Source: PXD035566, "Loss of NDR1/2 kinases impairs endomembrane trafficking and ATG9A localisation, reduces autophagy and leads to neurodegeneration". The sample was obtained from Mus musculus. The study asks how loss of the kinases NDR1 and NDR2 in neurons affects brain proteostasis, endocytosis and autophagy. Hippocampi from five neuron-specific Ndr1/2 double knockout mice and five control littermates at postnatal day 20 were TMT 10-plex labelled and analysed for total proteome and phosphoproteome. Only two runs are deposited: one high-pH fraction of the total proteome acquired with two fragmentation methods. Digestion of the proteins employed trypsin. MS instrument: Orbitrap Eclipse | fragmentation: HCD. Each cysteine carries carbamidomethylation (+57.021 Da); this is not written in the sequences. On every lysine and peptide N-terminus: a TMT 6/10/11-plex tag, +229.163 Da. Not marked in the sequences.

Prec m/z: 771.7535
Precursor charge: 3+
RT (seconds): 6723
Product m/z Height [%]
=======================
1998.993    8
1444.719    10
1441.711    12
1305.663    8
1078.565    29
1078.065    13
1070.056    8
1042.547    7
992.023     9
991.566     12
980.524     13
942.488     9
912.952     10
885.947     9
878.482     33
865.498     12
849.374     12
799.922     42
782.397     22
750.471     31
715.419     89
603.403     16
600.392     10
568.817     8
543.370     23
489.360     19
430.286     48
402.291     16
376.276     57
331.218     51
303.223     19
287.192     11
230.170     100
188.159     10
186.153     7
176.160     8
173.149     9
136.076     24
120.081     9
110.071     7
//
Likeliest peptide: TVIGDYLGERDDFNIK
Estimated probability: 99%
Mods: only the fixed ones
Formula: C98[13C]8H167N23[15N]2O32
Theoretical neutral mass: 2312.2418 Da
Precursor error: -1.4 ppm
Intensity explained: 82%
Bonds covered: 14 of 15
Protein's organism: Mus musculus
Peak identities:
120.08,imm. F
136.08,imm. Y
230.17,cleaved tag
303.22,a1
331.22,b1
376.28,y1
402.29,a2
430.29,b2
489.36,y2
543.37,b3
568.82,y7(2+)
600.39,b4
603.40,y3
715.42,b5
750.47,y4
782.40,b12(2+)
799.92,y11(2+)
865.50,y5
878.48,b6
885.95,y13(2+)
912.95,b14(2+)
942.49,y14(2+)
980.52,y6
991.57,b7
992.02,y15(2+)
1305.66,y9-NH3